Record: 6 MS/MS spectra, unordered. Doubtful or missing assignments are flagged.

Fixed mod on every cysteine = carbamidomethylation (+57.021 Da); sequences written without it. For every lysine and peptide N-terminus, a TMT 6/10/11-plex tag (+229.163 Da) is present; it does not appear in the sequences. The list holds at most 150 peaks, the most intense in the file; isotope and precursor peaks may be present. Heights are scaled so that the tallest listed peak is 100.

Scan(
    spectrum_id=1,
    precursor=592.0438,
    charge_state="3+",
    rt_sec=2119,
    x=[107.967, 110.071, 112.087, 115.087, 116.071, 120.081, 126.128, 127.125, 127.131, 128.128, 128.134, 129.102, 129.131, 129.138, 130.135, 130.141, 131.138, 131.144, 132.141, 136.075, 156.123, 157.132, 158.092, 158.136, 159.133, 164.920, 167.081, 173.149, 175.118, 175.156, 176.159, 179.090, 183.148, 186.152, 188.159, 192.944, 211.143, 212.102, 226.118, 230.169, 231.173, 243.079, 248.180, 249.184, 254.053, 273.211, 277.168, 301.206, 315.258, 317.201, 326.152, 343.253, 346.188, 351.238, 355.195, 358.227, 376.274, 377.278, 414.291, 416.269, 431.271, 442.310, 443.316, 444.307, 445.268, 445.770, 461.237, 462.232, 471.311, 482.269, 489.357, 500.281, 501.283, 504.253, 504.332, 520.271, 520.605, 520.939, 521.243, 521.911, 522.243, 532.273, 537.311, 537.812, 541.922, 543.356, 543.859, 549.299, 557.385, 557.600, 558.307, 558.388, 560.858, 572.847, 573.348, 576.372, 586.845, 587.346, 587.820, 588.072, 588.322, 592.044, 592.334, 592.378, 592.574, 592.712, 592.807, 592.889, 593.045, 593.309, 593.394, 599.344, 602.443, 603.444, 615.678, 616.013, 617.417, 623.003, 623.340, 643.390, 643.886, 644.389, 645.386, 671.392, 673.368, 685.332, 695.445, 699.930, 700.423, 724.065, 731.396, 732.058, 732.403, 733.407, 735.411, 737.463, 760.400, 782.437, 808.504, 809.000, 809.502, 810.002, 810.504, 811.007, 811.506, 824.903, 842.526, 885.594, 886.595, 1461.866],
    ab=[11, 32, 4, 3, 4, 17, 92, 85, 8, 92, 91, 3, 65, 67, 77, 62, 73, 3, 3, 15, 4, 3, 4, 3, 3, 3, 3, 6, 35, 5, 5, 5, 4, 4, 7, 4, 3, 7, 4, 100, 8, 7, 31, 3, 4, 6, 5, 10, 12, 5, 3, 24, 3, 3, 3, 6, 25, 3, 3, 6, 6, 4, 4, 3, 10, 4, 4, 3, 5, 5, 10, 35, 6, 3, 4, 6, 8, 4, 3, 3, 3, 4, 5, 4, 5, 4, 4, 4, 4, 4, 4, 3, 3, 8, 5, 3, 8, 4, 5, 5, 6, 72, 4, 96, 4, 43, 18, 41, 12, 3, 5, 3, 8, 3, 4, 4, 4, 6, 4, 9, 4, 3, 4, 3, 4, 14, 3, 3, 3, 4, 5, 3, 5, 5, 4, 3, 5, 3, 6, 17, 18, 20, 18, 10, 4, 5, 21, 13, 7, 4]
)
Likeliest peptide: ACAKPSVLLK - 0.90
Peak assignments:
126.128  tag reporter
127.125  tag reporter
127.131  tag reporter
128.128  tag reporter
128.134  tag reporter
129.131  tag reporter
129.138  tag reporter
130.135  tag reporter
130.141  tag reporter
131.138  tag reporter
131.144  tag reporter
132.141  tag reporter M+1
230.169  tag ion
231.173  tag ion M+1
273.211  a1
301.206  b1
376.274  y1
377.278  y1 M+1
445.268  b4++
445.770  b4++ M+1
461.237  b2
489.357  y2
532.273  b3
537.311  b6++
537.812  b6++ M+1
586.845  b7++
587.346  b7++ M+1
592.044  precursor+++
592.378  precursor+++ M+1
592.712  precursor+++ M+2
593.045  precursor+++ M+3
602.443  y3
603.444  y3 M+1
643.390  b8++
643.886  b8++ M+1
644.389  b8++ M+2
699.930  b9++
737.463  y9++
885.594  y6
886.595  y6 M+1

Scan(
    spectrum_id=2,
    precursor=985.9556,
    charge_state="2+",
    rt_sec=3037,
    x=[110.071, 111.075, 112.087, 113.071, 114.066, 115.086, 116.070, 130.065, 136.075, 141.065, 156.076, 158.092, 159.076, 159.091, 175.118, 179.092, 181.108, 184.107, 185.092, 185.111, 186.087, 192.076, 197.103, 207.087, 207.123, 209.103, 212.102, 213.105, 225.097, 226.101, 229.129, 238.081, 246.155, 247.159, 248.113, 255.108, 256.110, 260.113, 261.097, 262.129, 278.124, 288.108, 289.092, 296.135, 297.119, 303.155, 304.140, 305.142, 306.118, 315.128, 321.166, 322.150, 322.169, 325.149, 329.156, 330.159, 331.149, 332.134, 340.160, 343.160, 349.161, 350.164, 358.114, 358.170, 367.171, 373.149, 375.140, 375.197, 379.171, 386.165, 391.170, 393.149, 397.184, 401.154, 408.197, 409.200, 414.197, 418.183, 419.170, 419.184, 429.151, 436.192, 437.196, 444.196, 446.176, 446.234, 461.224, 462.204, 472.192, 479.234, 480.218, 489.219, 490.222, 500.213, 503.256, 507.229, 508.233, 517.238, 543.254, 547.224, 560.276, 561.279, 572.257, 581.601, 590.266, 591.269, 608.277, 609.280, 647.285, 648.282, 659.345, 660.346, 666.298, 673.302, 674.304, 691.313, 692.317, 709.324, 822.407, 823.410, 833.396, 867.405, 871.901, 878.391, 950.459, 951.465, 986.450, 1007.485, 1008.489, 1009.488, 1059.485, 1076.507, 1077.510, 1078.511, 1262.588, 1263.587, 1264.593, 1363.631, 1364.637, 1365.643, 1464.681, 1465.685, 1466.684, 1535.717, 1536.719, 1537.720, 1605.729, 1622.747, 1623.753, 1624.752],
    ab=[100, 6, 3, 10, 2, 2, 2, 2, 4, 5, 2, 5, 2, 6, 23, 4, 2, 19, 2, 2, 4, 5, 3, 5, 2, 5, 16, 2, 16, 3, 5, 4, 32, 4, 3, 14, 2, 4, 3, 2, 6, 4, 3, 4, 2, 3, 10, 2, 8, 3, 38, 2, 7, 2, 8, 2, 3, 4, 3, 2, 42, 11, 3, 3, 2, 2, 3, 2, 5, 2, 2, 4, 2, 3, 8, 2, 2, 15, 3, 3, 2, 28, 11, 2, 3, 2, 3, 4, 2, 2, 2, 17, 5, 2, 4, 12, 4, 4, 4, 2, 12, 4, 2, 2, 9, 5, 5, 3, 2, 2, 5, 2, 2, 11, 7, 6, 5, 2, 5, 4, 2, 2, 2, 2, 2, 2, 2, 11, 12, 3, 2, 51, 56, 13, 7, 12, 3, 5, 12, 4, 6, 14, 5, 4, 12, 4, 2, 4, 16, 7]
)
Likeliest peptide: no confident match

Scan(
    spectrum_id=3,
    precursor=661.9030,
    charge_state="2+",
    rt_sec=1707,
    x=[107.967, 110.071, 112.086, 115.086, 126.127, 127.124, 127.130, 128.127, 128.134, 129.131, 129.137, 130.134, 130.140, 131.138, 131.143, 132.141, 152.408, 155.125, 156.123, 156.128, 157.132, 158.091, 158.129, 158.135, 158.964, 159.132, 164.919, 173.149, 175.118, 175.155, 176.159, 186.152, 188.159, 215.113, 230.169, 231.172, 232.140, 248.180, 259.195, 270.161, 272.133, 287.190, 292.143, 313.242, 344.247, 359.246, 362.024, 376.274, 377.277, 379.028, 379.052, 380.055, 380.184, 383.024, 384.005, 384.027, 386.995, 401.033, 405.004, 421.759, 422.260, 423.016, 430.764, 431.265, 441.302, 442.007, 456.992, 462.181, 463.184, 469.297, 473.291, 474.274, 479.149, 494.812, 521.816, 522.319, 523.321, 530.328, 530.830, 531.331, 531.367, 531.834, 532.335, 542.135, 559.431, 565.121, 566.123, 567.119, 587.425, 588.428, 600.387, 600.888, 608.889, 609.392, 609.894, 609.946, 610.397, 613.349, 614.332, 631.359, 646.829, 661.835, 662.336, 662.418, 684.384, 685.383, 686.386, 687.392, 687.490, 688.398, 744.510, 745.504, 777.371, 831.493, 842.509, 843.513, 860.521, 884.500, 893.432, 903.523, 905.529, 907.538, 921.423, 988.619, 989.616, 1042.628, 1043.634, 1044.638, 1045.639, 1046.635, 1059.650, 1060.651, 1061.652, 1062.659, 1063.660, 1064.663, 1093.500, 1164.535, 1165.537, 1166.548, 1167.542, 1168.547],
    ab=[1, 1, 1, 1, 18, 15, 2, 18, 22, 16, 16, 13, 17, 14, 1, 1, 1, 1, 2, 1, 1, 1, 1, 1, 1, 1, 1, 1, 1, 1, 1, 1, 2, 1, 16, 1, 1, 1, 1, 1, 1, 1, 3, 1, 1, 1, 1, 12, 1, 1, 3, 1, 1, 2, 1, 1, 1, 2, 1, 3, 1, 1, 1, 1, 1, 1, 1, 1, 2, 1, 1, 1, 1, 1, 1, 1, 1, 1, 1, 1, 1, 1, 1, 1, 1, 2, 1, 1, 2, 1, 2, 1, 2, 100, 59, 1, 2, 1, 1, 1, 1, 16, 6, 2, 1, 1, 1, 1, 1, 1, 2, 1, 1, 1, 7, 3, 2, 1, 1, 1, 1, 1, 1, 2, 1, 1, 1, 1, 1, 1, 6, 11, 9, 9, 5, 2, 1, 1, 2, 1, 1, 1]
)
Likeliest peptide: unassigned

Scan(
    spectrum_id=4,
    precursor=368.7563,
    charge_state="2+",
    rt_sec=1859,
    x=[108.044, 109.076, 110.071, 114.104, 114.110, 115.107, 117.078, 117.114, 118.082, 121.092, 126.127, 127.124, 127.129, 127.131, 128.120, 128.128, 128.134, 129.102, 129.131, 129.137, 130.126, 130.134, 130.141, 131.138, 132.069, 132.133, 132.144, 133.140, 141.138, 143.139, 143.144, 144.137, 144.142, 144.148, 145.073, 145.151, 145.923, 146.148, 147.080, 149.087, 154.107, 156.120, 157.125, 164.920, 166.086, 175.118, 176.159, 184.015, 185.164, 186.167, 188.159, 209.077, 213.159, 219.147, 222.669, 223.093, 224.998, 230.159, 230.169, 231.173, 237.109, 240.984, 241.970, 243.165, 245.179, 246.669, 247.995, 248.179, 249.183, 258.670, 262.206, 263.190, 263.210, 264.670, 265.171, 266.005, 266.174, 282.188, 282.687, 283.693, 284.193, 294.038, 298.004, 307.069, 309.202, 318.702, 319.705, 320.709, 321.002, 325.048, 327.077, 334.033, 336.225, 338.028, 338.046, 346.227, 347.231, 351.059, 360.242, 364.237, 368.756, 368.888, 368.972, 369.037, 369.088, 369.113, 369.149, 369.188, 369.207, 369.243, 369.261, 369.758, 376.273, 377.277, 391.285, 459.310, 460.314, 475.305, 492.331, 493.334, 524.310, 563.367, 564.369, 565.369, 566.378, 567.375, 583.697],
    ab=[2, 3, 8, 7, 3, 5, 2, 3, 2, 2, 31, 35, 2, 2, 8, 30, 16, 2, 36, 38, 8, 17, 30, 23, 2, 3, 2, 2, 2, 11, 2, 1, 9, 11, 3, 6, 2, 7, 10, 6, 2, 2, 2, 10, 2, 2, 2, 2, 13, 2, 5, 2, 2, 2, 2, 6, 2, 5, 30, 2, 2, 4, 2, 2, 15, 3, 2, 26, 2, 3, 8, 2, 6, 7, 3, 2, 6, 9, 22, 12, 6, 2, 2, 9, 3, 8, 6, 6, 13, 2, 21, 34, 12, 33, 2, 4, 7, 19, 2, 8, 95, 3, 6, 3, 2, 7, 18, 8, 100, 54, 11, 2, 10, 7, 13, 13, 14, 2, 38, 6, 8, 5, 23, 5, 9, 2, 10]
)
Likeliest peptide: no peptide assigned

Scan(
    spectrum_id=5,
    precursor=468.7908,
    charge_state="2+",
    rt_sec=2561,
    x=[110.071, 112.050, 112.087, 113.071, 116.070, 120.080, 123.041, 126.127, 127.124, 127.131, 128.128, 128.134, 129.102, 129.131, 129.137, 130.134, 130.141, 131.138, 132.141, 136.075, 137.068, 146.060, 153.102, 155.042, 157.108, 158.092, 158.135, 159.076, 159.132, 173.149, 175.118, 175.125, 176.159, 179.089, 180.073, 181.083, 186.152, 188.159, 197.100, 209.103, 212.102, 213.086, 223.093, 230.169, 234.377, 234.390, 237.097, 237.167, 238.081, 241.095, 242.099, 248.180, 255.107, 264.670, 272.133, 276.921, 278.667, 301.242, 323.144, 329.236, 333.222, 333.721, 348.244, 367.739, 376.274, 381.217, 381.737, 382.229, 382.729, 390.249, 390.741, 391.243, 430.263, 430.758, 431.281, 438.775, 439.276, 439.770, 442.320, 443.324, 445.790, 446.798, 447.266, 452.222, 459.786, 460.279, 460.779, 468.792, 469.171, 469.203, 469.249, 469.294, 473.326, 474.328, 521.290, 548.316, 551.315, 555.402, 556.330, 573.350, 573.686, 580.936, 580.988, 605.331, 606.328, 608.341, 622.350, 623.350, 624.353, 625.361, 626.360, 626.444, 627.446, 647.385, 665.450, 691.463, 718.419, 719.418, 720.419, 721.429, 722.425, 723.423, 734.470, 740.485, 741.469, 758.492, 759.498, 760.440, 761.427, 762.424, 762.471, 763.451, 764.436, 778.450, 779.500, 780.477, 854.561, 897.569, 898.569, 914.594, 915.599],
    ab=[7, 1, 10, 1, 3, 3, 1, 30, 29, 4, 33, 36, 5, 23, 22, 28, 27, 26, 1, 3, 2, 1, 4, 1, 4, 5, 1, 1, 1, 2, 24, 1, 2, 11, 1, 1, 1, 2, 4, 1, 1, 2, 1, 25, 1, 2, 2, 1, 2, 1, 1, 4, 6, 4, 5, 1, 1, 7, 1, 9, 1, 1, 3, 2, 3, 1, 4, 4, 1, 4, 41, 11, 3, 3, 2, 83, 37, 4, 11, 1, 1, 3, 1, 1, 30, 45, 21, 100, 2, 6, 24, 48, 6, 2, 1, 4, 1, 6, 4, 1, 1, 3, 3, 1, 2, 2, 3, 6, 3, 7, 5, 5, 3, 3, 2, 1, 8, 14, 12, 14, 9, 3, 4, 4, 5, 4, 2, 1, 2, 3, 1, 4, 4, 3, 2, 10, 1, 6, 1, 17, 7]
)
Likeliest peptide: unidentified

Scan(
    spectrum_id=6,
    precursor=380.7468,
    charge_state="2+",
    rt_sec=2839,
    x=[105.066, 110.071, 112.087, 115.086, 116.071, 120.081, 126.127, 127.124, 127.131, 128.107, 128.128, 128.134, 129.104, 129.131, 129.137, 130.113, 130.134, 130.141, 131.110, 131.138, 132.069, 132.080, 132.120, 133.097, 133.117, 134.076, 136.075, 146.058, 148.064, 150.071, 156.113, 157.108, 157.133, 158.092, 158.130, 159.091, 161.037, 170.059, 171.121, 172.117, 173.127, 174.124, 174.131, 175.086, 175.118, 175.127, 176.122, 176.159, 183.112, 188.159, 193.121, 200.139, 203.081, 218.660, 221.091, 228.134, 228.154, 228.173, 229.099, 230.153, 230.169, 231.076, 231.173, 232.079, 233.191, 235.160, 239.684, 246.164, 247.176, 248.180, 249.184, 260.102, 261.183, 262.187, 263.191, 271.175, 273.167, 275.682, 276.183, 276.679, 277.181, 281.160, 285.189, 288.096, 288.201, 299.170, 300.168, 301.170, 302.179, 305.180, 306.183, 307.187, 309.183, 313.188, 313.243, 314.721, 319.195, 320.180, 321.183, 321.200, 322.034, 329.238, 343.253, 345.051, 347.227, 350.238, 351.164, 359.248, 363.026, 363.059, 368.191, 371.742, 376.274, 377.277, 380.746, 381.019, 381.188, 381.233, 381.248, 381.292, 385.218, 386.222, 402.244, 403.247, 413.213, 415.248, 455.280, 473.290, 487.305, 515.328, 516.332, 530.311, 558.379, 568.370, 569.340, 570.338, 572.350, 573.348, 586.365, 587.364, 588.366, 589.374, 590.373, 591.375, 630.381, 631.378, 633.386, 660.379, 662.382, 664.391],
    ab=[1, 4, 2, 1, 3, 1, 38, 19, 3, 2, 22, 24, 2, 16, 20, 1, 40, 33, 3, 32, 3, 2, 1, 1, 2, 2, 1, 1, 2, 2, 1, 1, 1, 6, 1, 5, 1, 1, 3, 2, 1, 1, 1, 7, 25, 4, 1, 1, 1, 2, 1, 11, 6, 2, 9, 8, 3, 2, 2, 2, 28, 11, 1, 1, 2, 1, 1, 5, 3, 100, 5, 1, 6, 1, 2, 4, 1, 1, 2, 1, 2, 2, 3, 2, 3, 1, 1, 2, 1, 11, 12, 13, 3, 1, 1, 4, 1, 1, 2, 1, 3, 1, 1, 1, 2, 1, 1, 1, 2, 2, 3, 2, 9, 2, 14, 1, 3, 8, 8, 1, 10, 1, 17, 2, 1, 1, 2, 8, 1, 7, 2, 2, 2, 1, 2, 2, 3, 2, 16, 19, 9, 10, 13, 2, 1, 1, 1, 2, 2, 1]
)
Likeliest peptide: none found

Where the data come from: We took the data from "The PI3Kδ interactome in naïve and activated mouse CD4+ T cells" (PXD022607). The sample was taken from Mus musculus. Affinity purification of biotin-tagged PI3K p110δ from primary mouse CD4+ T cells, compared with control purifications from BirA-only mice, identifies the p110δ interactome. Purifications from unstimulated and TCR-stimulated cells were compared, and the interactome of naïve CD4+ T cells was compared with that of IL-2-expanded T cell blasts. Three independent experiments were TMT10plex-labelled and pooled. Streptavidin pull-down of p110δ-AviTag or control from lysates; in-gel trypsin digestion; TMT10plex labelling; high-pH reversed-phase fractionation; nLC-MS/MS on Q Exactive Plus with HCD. Peptides were generated by digestion with trypsin. Mass spectrometer Q Exactive Plus, fragmentation HCD.